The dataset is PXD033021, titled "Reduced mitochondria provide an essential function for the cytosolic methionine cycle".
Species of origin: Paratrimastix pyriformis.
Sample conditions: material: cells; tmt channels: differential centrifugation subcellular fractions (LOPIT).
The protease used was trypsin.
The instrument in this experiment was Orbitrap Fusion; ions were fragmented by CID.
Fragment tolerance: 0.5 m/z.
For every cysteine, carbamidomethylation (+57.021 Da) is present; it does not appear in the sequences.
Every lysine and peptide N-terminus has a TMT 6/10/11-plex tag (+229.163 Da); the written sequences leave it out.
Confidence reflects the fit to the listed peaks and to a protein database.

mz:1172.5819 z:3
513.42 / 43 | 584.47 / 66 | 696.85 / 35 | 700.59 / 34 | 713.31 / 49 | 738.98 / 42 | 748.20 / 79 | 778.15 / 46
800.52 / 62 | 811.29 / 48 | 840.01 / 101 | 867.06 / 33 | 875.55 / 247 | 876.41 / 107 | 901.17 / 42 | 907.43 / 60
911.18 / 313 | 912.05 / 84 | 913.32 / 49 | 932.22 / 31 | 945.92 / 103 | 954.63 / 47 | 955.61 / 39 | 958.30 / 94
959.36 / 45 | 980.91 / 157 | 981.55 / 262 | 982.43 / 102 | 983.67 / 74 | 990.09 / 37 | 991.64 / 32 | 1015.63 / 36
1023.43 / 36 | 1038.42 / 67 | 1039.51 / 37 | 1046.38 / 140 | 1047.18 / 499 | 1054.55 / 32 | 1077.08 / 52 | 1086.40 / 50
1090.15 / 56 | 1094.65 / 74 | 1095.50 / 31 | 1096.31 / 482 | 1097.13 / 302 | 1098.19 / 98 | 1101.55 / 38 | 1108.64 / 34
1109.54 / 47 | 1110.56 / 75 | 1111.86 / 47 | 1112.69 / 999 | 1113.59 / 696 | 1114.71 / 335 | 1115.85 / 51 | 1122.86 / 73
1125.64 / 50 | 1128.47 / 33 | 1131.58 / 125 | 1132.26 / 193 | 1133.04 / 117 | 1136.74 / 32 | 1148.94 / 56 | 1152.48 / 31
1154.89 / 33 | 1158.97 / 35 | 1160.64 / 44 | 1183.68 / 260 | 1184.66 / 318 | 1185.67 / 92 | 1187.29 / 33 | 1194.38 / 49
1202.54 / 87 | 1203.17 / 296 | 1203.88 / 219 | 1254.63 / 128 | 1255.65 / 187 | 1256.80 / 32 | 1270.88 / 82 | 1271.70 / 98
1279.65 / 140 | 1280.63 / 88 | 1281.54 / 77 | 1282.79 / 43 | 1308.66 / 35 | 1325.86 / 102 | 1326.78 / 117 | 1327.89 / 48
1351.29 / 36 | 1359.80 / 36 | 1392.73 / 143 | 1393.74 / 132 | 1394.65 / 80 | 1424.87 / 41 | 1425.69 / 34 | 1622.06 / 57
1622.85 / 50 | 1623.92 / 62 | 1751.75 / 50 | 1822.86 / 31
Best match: ECCVEMAGLLTQGAASALVAAAPGGTSGGPAAGQR
Est. probability: 99%
Mods: only the fixed ones
Elemental formula: C142[13C]4H244N43[15N]O50S3
Mass error: +2.0 ppm
Bonds covered: 13 of 34
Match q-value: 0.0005
Source protein: Signal recognition particle subunit SRP68 (PAPYR_11330, A0ABQ8U6U6)
Organism: Paratrimastix pyriformis
Annotation: y_9 (800.52), b_5 (907.43), b_15(2+) or y_22-NH3(2+) (911.18), b_17(2+) (990.09), y_12 (1015.63), b_6 (1038.42), b_6 M+1 (1039.51), b_18(2+) (1046.38), y_13-H2O (1094.65), y_13-H2O M+1 (1095.50), b_19(2+) (1096.31), b_7 (1109.54), y_13 (1112.69), y_13 M+1 (1113.59), b_20(2+) (1131.58), y_14 (1183.68), b_22(2+) (1202.54), y_15 (1254.63), b_24-H2O(2+) (1270.88), b_9 (1279.65), b_9 M+1 (1280.63), y_16 (1325.86), b_10 (1392.73), b_10 M+1 (1393.74), y_17 (1424.87), y_17 M+1 (1425.69)